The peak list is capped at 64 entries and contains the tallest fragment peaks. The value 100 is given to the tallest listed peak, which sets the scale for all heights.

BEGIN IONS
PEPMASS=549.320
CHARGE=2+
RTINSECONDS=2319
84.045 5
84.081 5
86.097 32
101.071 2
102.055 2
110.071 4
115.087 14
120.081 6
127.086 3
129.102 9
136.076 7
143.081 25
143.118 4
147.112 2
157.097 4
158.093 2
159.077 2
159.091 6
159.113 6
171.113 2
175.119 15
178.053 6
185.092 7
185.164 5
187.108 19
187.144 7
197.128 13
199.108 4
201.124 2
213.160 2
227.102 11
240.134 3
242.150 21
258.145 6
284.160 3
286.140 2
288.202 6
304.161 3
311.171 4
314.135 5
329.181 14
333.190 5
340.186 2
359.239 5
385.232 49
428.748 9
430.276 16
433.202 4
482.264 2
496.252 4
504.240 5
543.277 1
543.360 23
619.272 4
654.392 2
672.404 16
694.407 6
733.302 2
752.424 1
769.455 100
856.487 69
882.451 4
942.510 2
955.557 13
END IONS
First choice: AAVSPELAALR - 99%
Modifications: none; Chemical formula: C48H84N14O15; Calculated mass: 1096.6241 Da; Cleavages seen: 9 of 10; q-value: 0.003; Protein match: Dihydrolipoamide acetyltransferase component of pyruvate dehydrogenase complex (RAM_11045, A0A9R0NU52); Cleavage: one end was not made by the enzyme; Residues whose order the peaks leave open: none
Assignments:
* 175.119 = y1
* 288.202 = y2
* 359.239 = y3
* 430.276 = y4
* 543.360 = y5
* 672.404 = y6
* 769.455 = y7
* 385.232 = y7++
* 856.487 = y8
* 428.748 = y8++
* 955.557 = y9
* 143.081 = b2
* 242.150 = b3
* 329.181 = b4
* 158.093 = y1-NH3
* 654.392 = y6-H2O
* 752.424 = y7-NH3
* 311.171 = b4-H2O
* 115.087 = a2
* 143.118 = internal AV-CO
* 157.097 = internal SP-CO
* 159.113 = internal VS-CO
* 171.113 = internal AV
* 185.092 = internal SP
* 187.108 = internal VS
* 199.108 = internal PE-CO
* 227.102 = internal PE
* 240.134 = internal AVS-H2O
* 258.145 = internal AVS
* 284.160 = internal VSP
* 314.135 = internal SPE
* 340.186 = internal PEL
* 482.264 = internal PELAA
* 84.045 = imm(E-H2O)
* 86.097 = imm(L/I)
* 102.055 = imm(E)

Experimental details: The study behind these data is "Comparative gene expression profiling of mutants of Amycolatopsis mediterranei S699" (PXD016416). Species sampled: Amycolatopsis mediterranei S699. The sample: material: cells. Digestion was done with trypsin. These spectra were measured on Q Exactive.